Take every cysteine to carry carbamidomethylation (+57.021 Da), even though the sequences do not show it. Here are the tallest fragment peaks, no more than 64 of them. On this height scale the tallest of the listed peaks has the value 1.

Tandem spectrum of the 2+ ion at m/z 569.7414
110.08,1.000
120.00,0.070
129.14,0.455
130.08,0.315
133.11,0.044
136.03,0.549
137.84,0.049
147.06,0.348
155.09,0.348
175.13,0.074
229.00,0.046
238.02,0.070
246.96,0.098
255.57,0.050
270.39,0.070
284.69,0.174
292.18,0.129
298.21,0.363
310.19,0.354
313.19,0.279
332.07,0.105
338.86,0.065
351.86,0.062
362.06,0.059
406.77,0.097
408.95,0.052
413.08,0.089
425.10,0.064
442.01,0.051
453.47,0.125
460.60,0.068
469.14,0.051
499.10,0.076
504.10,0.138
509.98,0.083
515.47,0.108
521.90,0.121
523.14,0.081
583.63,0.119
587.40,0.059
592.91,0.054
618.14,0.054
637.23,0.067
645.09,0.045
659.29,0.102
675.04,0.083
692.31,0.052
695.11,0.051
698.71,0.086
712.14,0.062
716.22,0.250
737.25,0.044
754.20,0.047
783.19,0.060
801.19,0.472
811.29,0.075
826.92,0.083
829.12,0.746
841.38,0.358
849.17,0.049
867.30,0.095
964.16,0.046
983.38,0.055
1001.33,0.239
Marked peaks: 129.14 (y1-H2O), 136.03 (imm(Y)), 147.06 (y1), 292.18 (y2-H2O), 298.21 (b2), 310.19 (y2), 499.10 (b4), 659.29 (b5), 716.22 (b6), 737.25 (y6-NH3), 754.20 (y6), 811.29 (b7-H2O), 829.12 (b7), 841.38 (y7), 983.38 (y8-H2O), 1001.33 (y8)
Candidates: {"HCSNCGLYK": 0.99}
Modifications: only the fixed ones; Formula: C46H71N15O15S2; Error: -1.1 ppm; Matched intensity: 43%; Backbone bonds with an ion: 8 of 8; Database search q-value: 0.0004; Observed mass: 1137.468 Da

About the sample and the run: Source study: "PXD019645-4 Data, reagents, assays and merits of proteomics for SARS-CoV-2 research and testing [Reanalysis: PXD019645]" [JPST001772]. enzyme=trypsin. Analysis was carried out on Orbitrap Fusion Lumos. The fragment scans are low resolution (about ±0.5 m/z).